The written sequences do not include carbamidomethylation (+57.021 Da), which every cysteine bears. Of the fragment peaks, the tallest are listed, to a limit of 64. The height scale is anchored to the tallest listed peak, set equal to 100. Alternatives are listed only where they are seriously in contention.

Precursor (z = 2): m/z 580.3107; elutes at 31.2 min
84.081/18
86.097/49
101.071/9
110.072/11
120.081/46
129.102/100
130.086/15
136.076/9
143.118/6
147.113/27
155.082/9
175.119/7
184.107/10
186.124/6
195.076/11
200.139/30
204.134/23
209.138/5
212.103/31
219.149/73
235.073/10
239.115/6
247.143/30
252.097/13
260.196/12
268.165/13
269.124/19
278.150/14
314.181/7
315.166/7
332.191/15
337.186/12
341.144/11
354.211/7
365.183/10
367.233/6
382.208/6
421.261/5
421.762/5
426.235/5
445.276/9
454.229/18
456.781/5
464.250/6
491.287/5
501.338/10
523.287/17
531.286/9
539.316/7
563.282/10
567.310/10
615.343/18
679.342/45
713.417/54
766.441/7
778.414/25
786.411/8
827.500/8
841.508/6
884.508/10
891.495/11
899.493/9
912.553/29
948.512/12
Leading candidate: NPGLVSM(ox)IQGK
Probability: 99%
Mods: oxidation on M7
Formula: C49H86N14O16S
Theoretical neutral mass: 1158.6067 Da
Precursor mass error: +0.1 ppm
Matched intensity: 53%
Backbone bonds with an ion: 9 of 10
Protein: Nucleosome assembly protein (ASPBRDRAFT_659363, A0A1L9UAT6)
Taxon: Aspergillus brasiliensis
What each peak is: 84.081 imm(K-NH3); 86.097 imm(L/I); 101.071 imm(Q); 129.102 y(1)-H2O; 130.086 y(1)-NH3; 147.113 y(1); 184.107 a(2); 186.124 y(2)-H2O; 195.076 b(2)-NH3; 204.134 y(2); 212.103 b(2); 252.097 b(3)-NH3; 268.165 PGL internal; 269.124 b(3); 314.181 y(3)-H2O; 315.166 y(3)-NH3; 332.191 y(3); 354.211 a(4); 365.183 b(4)-NH3; 367.233 PGLV internal; 382.208 b(4); 445.276 y(4); 464.250 b(5)-NH3; 491.287 y(10)-CH4SO^2+; 523.287 y(10)^2+; 615.343 y(6)-CH4SO; 679.342 y(6); 778.414 y(7); 827.500 y(8)-CH4SO; 891.495 y(8); 948.512 y(9)
Likely also present: FVAKPDQLIK, charge 2, m/z 579.85; its peaks: 247.143 b(2); 260.196 y(2); 501.338 y(4); 713.417 y(6); 786.411 b(7); 841.508 y(7); 899.493 b(8); 912.553 y(8)

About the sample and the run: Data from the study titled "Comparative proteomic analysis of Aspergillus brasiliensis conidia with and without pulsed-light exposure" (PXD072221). Sample species: Aspergillus brasiliensis CBS 101740. Recorded for this sample: strain: CBS 101740; material: conidia; treatment: pulsed light; dose: 1.24 J/cm2. The sample was digested using trypsin. Analysis was carried out on Q Exactive HF.